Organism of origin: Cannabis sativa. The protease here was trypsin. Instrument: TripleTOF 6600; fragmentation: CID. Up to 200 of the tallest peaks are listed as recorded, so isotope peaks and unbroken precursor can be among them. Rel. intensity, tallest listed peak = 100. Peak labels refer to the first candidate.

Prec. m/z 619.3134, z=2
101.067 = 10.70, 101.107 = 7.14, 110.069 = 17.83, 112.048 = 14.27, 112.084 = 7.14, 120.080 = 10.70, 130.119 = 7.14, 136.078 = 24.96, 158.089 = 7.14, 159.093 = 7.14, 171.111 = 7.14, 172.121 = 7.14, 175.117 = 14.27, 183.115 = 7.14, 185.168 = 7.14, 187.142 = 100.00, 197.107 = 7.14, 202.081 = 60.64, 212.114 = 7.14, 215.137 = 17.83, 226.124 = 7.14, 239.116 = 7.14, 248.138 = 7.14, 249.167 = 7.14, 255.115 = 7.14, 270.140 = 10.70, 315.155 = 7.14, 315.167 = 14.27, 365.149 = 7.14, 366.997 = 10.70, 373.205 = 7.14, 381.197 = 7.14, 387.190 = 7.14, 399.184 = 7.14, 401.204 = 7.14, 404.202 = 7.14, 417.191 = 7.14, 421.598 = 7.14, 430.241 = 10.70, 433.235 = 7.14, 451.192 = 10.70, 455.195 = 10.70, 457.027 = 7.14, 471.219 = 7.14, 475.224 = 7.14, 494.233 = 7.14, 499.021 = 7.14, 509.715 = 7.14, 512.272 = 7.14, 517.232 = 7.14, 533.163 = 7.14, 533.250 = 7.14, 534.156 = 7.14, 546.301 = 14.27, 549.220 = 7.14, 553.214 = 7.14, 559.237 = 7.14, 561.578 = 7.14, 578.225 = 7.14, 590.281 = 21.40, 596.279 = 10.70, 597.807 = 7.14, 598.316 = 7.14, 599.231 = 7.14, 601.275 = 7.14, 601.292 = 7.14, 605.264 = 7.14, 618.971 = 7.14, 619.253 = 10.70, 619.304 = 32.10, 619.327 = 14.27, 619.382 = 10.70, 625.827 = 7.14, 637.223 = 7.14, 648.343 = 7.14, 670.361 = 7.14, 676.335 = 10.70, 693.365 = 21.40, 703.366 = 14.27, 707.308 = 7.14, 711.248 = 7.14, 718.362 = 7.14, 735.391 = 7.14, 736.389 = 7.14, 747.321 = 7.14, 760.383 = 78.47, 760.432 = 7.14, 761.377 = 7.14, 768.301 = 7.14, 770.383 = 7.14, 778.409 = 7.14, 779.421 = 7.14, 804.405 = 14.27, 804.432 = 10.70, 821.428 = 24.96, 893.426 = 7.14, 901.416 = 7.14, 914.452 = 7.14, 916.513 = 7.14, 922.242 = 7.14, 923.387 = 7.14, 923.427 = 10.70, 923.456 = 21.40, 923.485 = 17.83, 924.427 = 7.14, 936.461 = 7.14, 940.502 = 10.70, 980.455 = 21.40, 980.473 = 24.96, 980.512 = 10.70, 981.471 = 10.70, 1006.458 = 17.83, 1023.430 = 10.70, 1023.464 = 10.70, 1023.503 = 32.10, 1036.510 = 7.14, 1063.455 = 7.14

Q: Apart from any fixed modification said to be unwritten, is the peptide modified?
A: Nope.

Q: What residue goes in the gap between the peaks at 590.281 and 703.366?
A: gap=113.085; residue=leucine or isoleucine (L/I); residue mass=113.084

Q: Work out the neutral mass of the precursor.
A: The neutral mass is 1236.612 Da, from (m/z − 1.00728) × 2.

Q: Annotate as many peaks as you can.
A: 136.078 imm. Y, 158.089 y1-NH3, 175.117 y1, 202.081 b2, 315.167 b3, 387.190 y3-NH3, 517.232 b5-H2O, 590.281 y5, 619.304 p++, 648.343 b6, 703.366 y6, 760.383 y7, 923.456 y8

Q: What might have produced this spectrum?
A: SNLYGLGEQTR
Certainty: 0.99